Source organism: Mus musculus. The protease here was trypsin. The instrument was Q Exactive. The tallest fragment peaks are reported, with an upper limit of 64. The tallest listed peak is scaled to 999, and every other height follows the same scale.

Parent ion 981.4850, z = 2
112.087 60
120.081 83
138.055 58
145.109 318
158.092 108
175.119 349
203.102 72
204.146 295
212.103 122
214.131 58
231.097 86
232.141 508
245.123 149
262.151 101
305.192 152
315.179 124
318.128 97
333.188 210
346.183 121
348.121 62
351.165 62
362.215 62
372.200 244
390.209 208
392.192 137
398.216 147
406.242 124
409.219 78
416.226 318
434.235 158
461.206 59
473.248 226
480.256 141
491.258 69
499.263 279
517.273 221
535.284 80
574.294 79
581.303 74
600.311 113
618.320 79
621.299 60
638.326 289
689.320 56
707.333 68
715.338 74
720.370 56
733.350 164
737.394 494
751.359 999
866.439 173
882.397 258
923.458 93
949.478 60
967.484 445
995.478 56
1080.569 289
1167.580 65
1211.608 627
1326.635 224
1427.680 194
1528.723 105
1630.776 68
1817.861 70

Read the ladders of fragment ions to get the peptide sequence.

The neutral mass calculated from the precursor m/z 981.4850 and charge 2+ is 1960.955 Da.

Reading from the C-terminal end, the y series starts at water plus a proton (19.018):
y1 175.119: +156.101 = R
y2 262.151: +87.032 = S
y3 409.219: +147.068 = F
y4 480.256: +71.037 = A
y5 581.303: +101.047 = T
y6 638.326: +57.023 = G
y7 737.394: +99.068 = V
y8 866.439: +129.045 = E
y9 967.484: +101.045 = T
y10 1080.569: +113.085 = L/I
y11 1211.608: +131.039 = M
y12 1326.635: +115.027 = D
y13 1427.680: +101.045 = T
y14 1528.723: +101.043 = T
From the last y ion up to MH+: 433.24 = residues not identified by this step

The b series is read from the N-terminus and starts from a proton (1.007):
b1 232.141: +231.134 = S with the terminal +144.10
b2 333.188: +101.047 = T
b3 434.235: +101.047 = T
b4 535.284: +101.049 = T
b6 751.359: +216.075 = perhaps D + T, or E + S (order unknown)
b7 882.397: +131.038 = M
b8 995.478: +113.081 = L/I

The matching peptide is [+144.1021]-STTTTDMITEVGTAFSR; 1960.953 Da is its calculated mass. The masses do not tell L from I, so that choice is not read from the ladders.

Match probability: 0.99
Peak labels:
y1: 175.12
y2: 262.15
y3: 409.22
y4: 480.26
y5: 581.30
y6: 638.33
y7: 737.39
y8: 866.44
y9: 967.48
y10: 1080.57
y11: 1211.61
y12: 1326.64
y13: 1427.68
y14: 1528.72
b1: 232.14
b2: 333.19
b3: 434.24
b4: 535.28
b6: 751.36
b7: 882.40
b8: 995.48
y1-NH3: 158.09
y2-NH3: 245.12
y3-NH3: 392.19
y6-NH3: 621.30
y7-NH3: 720.37
y9-H2O: 949.48
b2-H2O: 315.18
b3-H2O: 416.23
b4-H2O: 517.27
b5-H2O: 618.32
b6-H2O: 733.35
a1: 204.15
a2: 305.19
a3: 406.24
TT internal: 203.10
TE internal: 231.10
TTD internal: 318.13
TDM internal: 348.12
TDMI internal: 461.21
R-NH3 immonium: 112.09
F immonium: 120.08
tag ion: 145.11